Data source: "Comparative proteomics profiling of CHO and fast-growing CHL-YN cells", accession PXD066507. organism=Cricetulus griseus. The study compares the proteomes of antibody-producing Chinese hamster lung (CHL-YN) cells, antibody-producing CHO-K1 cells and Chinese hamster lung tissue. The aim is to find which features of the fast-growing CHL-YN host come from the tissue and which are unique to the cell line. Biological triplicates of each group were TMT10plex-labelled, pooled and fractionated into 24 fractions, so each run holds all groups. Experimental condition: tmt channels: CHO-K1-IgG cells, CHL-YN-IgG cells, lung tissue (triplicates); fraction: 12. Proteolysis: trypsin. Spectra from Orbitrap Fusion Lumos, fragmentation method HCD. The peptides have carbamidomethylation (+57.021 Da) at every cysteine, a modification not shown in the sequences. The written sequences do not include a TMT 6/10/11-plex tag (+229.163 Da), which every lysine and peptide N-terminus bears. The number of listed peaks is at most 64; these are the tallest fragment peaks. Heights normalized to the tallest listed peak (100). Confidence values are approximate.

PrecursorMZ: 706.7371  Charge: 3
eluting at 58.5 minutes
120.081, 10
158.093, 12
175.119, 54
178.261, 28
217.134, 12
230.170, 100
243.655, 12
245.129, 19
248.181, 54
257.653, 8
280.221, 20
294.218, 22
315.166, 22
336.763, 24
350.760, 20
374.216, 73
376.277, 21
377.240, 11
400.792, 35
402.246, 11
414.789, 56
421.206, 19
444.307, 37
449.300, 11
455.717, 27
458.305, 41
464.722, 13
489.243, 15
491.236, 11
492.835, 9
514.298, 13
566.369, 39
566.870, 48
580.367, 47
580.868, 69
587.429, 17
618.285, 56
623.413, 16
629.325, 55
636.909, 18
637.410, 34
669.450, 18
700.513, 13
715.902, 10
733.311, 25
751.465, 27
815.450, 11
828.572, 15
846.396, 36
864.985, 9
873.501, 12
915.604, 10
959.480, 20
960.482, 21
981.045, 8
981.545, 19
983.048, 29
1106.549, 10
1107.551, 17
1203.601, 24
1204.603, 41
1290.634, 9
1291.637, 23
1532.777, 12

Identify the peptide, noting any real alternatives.
KLQSPFILDEDQAR [firm]

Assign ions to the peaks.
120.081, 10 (imm(F))
158.093, 12 (y1-NH3)
175.119, 54 (y1)
178.261, 28 (unassigned)
217.134, 12 (unassigned)
230.170, 100 (tag ion)
243.655, 12 (unassigned)
245.129, 19 (unassigned)
248.181, 54 (unassigned)
257.653, 8 (unassigned)
280.221, 20 (unassigned)
294.218, 22 (b1²⁺)
315.166, 22 (unassigned)
336.763, 24 (unassigned)
350.760, 20 (b2²⁺)
374.216, 73 (y3)
376.277, 21 (unassigned)
377.240, 11 (unassigned)
400.792, 35 (unassigned)
402.246, 11 (unassigned)
414.789, 56 (b3²⁺)
421.206, 19 (unassigned)
444.307, 37 (unassigned)
449.300, 11 (b4-H2O²⁺)
455.717, 27 (unassigned)
458.305, 41 (b4²⁺)
464.722, 13 (unassigned)
489.243, 15 (y4)
491.236, 11 (unassigned)
492.835, 9 (unassigned)
514.298, 13 (unassigned)
566.369, 39 (unassigned)
566.870, 48 (unassigned)
580.367, 47 (b6²⁺)
580.868, 69 (unassigned)
587.429, 17 (b1)
618.285, 56 (y5)
623.413, 16 (unassigned)
629.325, 55 (unassigned)
636.909, 18 (b7²⁺)
637.410, 34 (unassigned)
669.450, 18 (unassigned)
700.513, 13 (b2)
715.902, 10 (unassigned)
733.311, 25 (y6)
751.465, 27 (unassigned)
815.450, 11 (unassigned)
828.572, 15 (b3)
846.396, 36 (y7)
864.985, 9 (unassigned)
873.501, 12 (unassigned)
915.604, 10 (b4)
959.480, 20 (y8)
960.482, 21 (y8 iso1)
981.045, 8 (unassigned)
981.545, 19 (unassigned)
983.048, 29 (unassigned)
1106.549, 10 (y9)
1107.551, 17 (unassigned)
1203.601, 24 (y10)
1204.603, 41 (unassigned)
1290.634, 9 (y11)
1291.637, 23 (unassigned)
1532.777, 12 (unassigned)